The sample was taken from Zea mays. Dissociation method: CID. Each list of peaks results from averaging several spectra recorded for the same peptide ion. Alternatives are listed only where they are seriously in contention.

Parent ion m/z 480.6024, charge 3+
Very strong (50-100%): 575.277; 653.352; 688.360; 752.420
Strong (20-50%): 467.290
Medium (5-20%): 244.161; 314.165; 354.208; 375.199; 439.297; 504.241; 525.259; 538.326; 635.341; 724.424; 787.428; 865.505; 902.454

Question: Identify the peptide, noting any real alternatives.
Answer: KGPALADVLAEMPK (99%)

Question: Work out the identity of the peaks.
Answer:
- y2, 244.161
- y3, 375.199
- y4, 504.241
- y5, 575.277
- y6, 688.360
- y7, 787.428
- y8, 902.454
- b4, 354.208
- b5, 467.290
- b6, 538.326
- b7, 653.352
- b8, 752.420
- b9, 865.505
- b7-H2O, 635.341
- a5, 439.297
- a8, 724.424
- int(LAE), 314.165